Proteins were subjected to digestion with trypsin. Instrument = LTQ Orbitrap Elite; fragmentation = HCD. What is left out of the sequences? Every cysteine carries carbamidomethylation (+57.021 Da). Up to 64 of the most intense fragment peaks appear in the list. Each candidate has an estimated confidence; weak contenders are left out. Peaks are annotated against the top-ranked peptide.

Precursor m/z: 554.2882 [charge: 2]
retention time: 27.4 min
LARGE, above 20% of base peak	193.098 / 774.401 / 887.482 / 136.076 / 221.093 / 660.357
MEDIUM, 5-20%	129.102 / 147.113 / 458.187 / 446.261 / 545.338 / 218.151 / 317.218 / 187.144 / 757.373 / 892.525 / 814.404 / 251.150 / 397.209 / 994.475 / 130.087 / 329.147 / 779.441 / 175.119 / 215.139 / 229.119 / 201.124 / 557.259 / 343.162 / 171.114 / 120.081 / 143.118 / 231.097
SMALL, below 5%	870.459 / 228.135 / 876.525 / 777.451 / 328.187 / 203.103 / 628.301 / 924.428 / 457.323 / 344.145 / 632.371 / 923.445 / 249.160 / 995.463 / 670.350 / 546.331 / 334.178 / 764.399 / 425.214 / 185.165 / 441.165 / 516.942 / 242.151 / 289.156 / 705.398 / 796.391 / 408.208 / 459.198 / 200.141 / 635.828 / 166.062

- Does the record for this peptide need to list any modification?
  No, nothing to report.

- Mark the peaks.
  y1 +K	147.113
y2 +A	218.151
y3 +V	317.218
y4 +E	446.261
y5 +V	545.338
y6 +D	660.357
y7 +N	774.401
y8 +L	887.482
b2 +GY	221.093
b3 +L	334.178
y1-H2O	129.102
y1-NH3	130.087
y2-H2O	200.141
y2-NH3	201.124
y7-NH3	757.373
y8-NH3	870.459
a2	193.098
VA-CO internal	143.118
VA internal	171.114
LN internal	228.135
VE internal	229.119
VEV internal	328.187
NDV internal	329.147
LND internal	343.162
DVE internal	344.145
NDVE internal	458.187
immonium Y	136.076

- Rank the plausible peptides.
  GYLNDVEVAK [0.99]

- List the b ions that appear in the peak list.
  b2 and b3.

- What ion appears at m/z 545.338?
  m/z 545.338, ion y5, the last 5 residues (VEVAK), charge 1+.

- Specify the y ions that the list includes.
  y1, y2, y3, y4, y5, y6, y7 and y8.

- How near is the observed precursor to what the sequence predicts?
  The calculated m/z is 554.2877, so the error is +1.0 ppm.